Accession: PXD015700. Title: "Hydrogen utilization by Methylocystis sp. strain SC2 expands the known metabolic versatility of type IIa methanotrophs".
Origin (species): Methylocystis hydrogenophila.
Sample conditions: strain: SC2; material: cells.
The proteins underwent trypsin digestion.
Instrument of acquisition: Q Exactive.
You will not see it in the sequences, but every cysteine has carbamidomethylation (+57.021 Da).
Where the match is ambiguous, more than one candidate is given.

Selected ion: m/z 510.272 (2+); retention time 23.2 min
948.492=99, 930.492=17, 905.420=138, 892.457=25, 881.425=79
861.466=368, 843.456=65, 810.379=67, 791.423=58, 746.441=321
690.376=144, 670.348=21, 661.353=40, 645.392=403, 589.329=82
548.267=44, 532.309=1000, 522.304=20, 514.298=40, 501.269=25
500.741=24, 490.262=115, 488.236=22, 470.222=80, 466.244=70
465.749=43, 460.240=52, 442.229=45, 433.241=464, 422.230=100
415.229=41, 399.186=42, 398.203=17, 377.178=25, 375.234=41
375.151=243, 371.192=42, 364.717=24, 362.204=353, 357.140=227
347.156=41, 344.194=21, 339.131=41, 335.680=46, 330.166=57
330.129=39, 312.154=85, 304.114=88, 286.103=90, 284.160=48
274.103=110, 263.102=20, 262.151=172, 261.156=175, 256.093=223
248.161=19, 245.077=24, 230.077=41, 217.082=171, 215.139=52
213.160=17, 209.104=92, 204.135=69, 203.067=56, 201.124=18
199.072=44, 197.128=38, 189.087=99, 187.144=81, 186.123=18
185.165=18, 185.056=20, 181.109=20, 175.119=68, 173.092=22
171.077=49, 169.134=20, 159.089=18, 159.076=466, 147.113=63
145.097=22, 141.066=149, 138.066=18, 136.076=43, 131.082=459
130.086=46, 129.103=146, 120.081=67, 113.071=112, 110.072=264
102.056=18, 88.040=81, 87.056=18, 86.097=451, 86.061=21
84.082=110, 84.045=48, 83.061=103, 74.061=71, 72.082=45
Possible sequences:
1) ASDTIVATGGK [99%]
Modifications: none
Elemental formula: C42H74N12O17
Calculated monoisotopic mass: 1018.5295 Da
Matched intensity: 76%
Cleavages seen: 10 of 10
Peak annotations: {"72.082": "imm. V", "74.061": "imm. T", "84.082": "imm. K-NH3", "86.097": "imm. L/I", "88.040": "imm. D", "129.103": "y1-H2O", "130.086": "y1-NH3", "131.082": "a2", "141.066": "b2-H2O", "145.097": "internal AT-CO", "147.113": "y1", "159.076": "b2", "173.092": "internal AT", "185.056": "internal SD-H2O", "185.165": "internal IV-CO", "186.123": "y2-H2O", "187.144": "internal TI-CO", "189.087": "internal DT-CO", "197.128": "internal TI-H2O", "199.072": "internal DT-H2O", "203.067": "internal SD", "204.135": "y2", "213.160": "internal IV", "215.139": "internal TI", "217.082": "internal DT", "256.093": "b3-H2O", "261.156": "y3", "274.103": "b3", "286.103": "internal SDT-H2O", "304.114": "internal SDT", "312.154": "internal DTI-H2O", "330.166": "internal DTI", "344.194": "y4-H2O", "347.156": "a4", "357.140": "b4-H2O", "362.204": "y4", "364.717": "y8-H2O 2+", "375.151": "b4", "415.229": "y5-H2O", "422.230": "y9-H2O 2+", "433.241": "y5", "460.240": "a5", "465.749": "y10-H2O 2+", "466.244": "y10-NH3 2+", "470.222": "b5-H2O", "488.236": "b5", "501.269": "prec-H2O 2+", "514.298": "y6-H2O", "532.309": "y6", "645.392": "y7", "746.441": "y8", "843.456": "y9-H2O", "861.466": "y9", "930.492": "y10-H2O", "948.492": "y10"}